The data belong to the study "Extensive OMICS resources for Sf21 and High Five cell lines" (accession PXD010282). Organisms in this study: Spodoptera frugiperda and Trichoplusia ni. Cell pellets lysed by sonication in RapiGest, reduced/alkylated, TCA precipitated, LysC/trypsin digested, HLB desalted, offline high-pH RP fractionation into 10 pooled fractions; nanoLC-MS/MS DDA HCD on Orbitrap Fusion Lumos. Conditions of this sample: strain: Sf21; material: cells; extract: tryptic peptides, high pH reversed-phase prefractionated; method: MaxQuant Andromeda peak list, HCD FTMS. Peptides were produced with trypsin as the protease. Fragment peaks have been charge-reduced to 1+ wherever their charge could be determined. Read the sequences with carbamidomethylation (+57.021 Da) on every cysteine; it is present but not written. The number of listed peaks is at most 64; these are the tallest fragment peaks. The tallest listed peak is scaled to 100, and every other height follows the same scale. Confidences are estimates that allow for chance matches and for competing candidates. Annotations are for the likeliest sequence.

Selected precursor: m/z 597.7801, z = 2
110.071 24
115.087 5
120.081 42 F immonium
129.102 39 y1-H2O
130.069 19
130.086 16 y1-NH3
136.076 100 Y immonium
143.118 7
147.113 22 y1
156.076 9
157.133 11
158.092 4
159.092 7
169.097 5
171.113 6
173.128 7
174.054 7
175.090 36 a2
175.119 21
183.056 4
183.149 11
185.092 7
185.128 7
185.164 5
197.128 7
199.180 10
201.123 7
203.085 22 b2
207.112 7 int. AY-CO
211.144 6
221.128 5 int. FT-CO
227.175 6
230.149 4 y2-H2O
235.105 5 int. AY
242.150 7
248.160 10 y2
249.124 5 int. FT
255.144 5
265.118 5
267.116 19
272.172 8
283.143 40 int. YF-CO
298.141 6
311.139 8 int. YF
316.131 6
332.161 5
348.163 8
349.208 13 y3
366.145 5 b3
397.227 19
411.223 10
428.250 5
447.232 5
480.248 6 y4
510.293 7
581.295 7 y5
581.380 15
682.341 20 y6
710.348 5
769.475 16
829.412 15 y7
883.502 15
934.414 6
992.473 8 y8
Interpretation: MAYFTTMTTK
Confidence in the match: confident
Formula: C53H83N11O16S2
Calculated monoisotopic mass: 1193.5461 Da
Precursor error: -0.4 ppm
Matched intensity: 54%
Cleavages seen: 8 of 9
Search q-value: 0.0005
Observed mass: 1193.546 Da
Residues the ladder does not order: M1-A2